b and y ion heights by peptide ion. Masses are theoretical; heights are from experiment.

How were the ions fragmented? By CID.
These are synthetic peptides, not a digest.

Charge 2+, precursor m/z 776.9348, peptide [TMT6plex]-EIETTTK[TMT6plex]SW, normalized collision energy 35
[359.213, 610] "b1"
[472.297, 280] "b2"
[601.339, 520] "b3"
[631.374, 1000] "b7 2+"
[649.387, 160] "y3"
[674.890, 160] "b8 2+"
[702.387, 180] "b4"
[750.435, 240] "y4"
[803.435, 90] "b5"
[851.482, 180] "y5"
[904.482, 90] "b6"
[952.530, 340] "y6"
[1081.573, 190] "y7"
[1194.657, 180] "y8"

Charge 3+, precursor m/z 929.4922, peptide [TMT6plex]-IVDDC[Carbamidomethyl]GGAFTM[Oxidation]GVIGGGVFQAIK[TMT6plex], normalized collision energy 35
[343.254, 94] "b1"
[344.731, 38] "y4 2+"
[376.276, 1000] "y1"
[418.266, 57] "y5 2+"
[442.323, 76] "b2"
[467.800, 57] "y6 2+"
[489.360, 623] "y2"
[524.821, 57] "y8 2+"
[553.332, 76] "y9 2+"
[557.350, 57] "b3"
[560.397, 302] "y3"
[609.874, 76] "y10 2+"
[659.408, 94] "y11 2+"
[672.377, 94] "b4"
[687.919, 76] "y12 2+"
[688.456, 264] "y4"
[761.437, 151] "y13 2+"
[811.961, 208] "y14 2+"
[832.407, 226] "b5"
[835.524, 623] "y5"
[885.495, 321] "y15 2+"
[889.429, 302] "b6"
[921.013, 113] "y16 2+"
[946.450, 57] "b7"
[949.524, 38] "y17 2+"
[978.035, 76] "y18 2+"
[991.614, 189] "y7"
[1017.487, 264] "b8"
[1048.635, 340] "y8"
[1058.050, 57] "y19 2+"
[1105.657, 585] "y9"
[1115.563, 76] "y20 2+"
[1164.556, 415] "b9"
[1173.077, 38] "y21 2+"
[1218.741, 302] "y10"
[1222.611, 132] "y22 2+"
[1265.603, 94] "b10"
[1317.809, 57] "y11"
[1374.831, 38] "y12"
[1412.639, 132] "b11"
[1469.660, 38] "b12"
[1568.729, 189] "b13"
[1622.914, 38] "y14"
[1681.813, 226] "b14"
[1738.834, 38] "b15"
[1951.946, 38] "b18"

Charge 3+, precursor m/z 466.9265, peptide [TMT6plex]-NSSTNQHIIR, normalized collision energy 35
[175.119, 183] "y1"
[269.677, 267] "y4 2+"
[288.203, 367] "y2"
[333.706, 33] "y5 2+"
[344.213, 83] "b1"
[390.727, 100] "y6 2+"
[401.287, 733] "y3"
[431.245, 233] "b2"
[441.251, 217] "y7 2+"
[484.767, 33] "y8 2+"
[499.746, 367] "b7 2+"
[518.277, 283] "b3"
[528.283, 50] "y9 2+"
[538.346, 1000] "y4"
[556.288, 233] "b8 2+"
[612.830, 217] "b9 2+"
[619.325, 283] "b4"
[666.405, 183] "y5"
[733.368, 233] "b5"
[780.448, 100] "y6"
[861.426, 217] "b6"

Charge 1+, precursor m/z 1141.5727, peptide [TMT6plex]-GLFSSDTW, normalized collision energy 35
[400.276, 60] "b2"
[547.344, 120] "b3"
[634.376, 100] "b4"
[721.408, 60] "b5"
[836.435, 1000] "b6"
[855.388, 20] "y7"
[937.483, 300] "b7"

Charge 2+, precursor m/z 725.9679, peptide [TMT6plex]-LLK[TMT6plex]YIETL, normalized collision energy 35
[343.254, 60] "b1"
[456.338, 50] "b2"
[475.276, 70] "y4"
[488.833, 280] "b4 2+"
[545.375, 370] "b5 2+"
[609.897, 1000] "b6 2+"
[638.340, 120] "y5"
[660.421, 570] "b7 2+"
[813.596, 20] "b3"
[976.660, 20] "b4"
[995.597, 70] "y6"
[1089.744, 30] "b5"
[1108.682, 80] "y7"
[1218.786, 20] "b6"

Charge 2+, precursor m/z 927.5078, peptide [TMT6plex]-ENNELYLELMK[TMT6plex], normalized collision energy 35
[359.213, 260] "b1"
[376.276, 800] "y1"
[431.767, 10] "y5 2+"
[473.256, 210] "b2"
[507.316, 590] "y2"
[513.299, 30] "y6 2+"
[569.841, 300] "y7 2+"
[587.299, 750] "b3"
[620.400, 980] "y3"
[634.362, 30] "y8 2+"
[691.384, 50] "y9 2+"
[716.341, 980] "b4"
[748.405, 40] "y10 2+"
[749.443, 710] "y4"
[829.425, 1000] "b5"
[862.527, 730] "y5"
[992.489, 980] "b6"
[1025.590, 800] "y6"
[1105.573, 550] "b7"
[1138.674, 630] "y7"
[1234.615, 970] "b8"
[1267.717, 180] "y8"
[1347.699, 600] "b9"
[1381.760, 160] "y9"
[1478.740, 420] "b10"
[1495.803, 350] "y10"

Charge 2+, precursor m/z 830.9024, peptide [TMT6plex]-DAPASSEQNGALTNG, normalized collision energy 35
[291.130, 154] "y3"
[345.197, 692] "b1"
[404.214, 231] "y4"
[416.234, 538] "b2"
[475.251, 77] "y5"
[513.287, 77] "b3"
[532.273, 154] "y6"
[584.324, 769] "b4"
[646.315, 308] "y7"
[671.356, 462] "b5"
[758.388, 692] "b6"
[774.374, 308] "y8"
[887.431, 384] "b7"
[903.417, 154] "y9"
[1015.489, 692] "b8"
[1077.481, 231] "y11"
[1129.532, 308] "b9"
[1186.554, 77] "b10"
[1245.571, 154] "y13"
[1257.591, 1000] "b11"
[1316.608, 308] "y14"
[1370.675, 692] "b12"

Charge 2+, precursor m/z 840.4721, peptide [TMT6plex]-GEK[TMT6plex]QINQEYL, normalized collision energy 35
[416.234, 30] "b2"
[507.821, 40] "b5 2+"
[564.843, 70] "b6 2+"
[628.872, 250] "b7 2+"
[693.393, 1000] "b8 2+"
[773.492, 20] "b3"
[774.925, 430] "b9 2+"
[901.551, 50] "b4"
[1014.635, 70] "b5"
[1128.678, 50] "b6"
[1256.736, 10] "b7"
[1264.710, 30] "y8"

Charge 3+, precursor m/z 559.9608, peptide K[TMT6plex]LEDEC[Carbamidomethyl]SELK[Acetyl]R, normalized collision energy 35
[175.119, 130] "y1"
[294.179, 10] "y4 2+"
[300.700, 20] "b3 2+"
[337.695, 50] "y5 2+"
[345.224, 240] "y2"
[417.711, 260] "y6 2+"
[422.734, 280] "b5 2+"
[458.309, 310] "y3"
[471.349, 150] "b2"
[482.232, 100] "y7 2+"
[502.750, 530] "b6 2+"
[539.745, 470] "y8 2+"
[546.266, 230] "b7 2+"
[587.351, 170] "y4"
[600.392, 190] "b3"
[604.267, 70] "y9 2+"
[610.787, 220] "b8 2+"
[660.809, 40] "y10 2+"
[667.329, 320] "b9 2+"
[674.383, 410] "y5"
[715.419, 140] "b4"
[752.382, 1000] "b10 2+"
[834.414, 180] "y6"
[844.461, 110] "b5"
[963.456, 30] "y7"
[1004.492, 10] "b6"
[1078.483, 10] "y8"

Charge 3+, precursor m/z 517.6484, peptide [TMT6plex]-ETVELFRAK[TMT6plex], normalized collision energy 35
[302.211, 20] "y3 2+"
[359.213, 122] "b1"
[376.276, 306] "y1"
[432.287, 1000] "y5 2+"
[447.313, 551] "y2"
[460.260, 82] "b2"
[496.808, 41] "y6 2+"
[546.342, 61] "y7 2+"
[552.816, 122] "b7 2+"
[559.329, 143] "b3"
[588.335, 102] "b8 2+"
[596.866, 408] "y8 2+"
[688.371, 877] "b4"
[801.456, 245] "b5"
[948.524, 41] "b6"

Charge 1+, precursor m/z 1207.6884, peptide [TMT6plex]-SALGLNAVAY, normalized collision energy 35
[388.239, 60] "b2"
[501.323, 140] "b3"
[558.345, 180] "b4"
[671.429, 260] "b5"
[785.472, 510] "b6"
[820.456, 10] "y8"
[856.509, 870] "b7"
[955.577, 1000] "b8"
[1026.615, 920] "b9"

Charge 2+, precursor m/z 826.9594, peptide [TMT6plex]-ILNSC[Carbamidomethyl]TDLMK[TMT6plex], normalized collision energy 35
[343.254, 360] "b1"
[376.276, 430] "y1"
[456.338, 200] "b2"
[498.756, 20] "y6 2+"
[507.316, 190] "y2"
[542.272, 30] "y7 2+"
[570.381, 220] "b3"
[599.294, 20] "y8 2+"
[620.400, 1000] "y3"
[655.836, 50] "y9 2+"
[657.413, 110] "b4"
[735.427, 110] "y4"
[817.444, 620] "b5"
[836.475, 80] "y5"
[918.492, 60] "b6"
[996.506, 150] "y6"
[1033.519, 830] "b7"
[1083.538, 210] "y7"
[1146.603, 150] "b8"
[1197.581, 310] "y8"
[1277.643, 250] "b9"
[1310.665, 410] "y9"

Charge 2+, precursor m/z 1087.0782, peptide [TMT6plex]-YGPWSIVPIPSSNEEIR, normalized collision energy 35
[393.234, 60] "b1"
[417.246, 20] "y3"
[450.255, 50] "b2"
[546.288, 10] "y4"
[547.308, 10] "b3"
[571.296, 10] "y10 2+"
[660.331, 20] "y5"
[733.387, 70] "b4"
[747.363, 30] "y6"
[820.419, 260] "b5"
[834.395, 30] "y7"
[931.448, 490] "y8"
[933.503, 400] "b6"
[1032.572, 690] "b7"
[1044.532, 40] "y9"
[1129.624, 40] "b8"
[1141.585, 1000] "y10"
[1240.653, 380] "y11"
[1242.708, 320] "b9"
[1353.737, 80] "y12"
[1440.769, 110] "y13"
[1513.825, 20] "b12"
[1626.849, 10] "y14"
[1627.868, 20] "b13"
[1723.901, 50] "y15"
[1756.911, 20] "b14"
[1780.923, 80] "y16"
[1885.953, 20] "b15"
[1999.037, 20] "b16"

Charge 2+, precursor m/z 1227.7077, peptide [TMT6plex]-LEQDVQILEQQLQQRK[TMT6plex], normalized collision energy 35
[376.276, 70] "y1"
[472.297, 160] "b2"
[532.377, 50] "y2"
[600.355, 100] "b3"
[643.873, 60] "y8 2+"
[660.435, 90] "y3"
[700.415, 20] "y9 2+"
[715.382, 1000] "b4"
[756.957, 20] "y10 2+"
[788.494, 150] "y4"
[814.451, 260] "b5"
[820.986, 60] "y11 2+"
[870.520, 750] "y12 2+"
[901.578, 180] "y5"
[928.034, 90] "y13 2+"
[942.509, 530] "b6"
[992.063, 220] "y14 2+"
[1029.637, 200] "y6"
[1040.073, 100] "b15 2+"
[1055.593, 490] "b7"
[1056.584, 280] "y15 2+"
[1157.695, 550] "y7"
[1168.677, 340] "b8"
[1286.738, 410] "y8"
[1297.720, 460] "b9"
[1399.822, 650] "y9"
[1425.779, 140] "b10"
[1512.906, 300] "y10"
[1553.837, 140] "b11"
[1640.964, 280] "y11"
[1666.921, 130] "b12"
[1740.033, 890] "y12"
[1794.980, 110] "b13"
[1855.060, 130] "y13"
[1923.038, 60] "b14"
[1983.118, 140] "y14"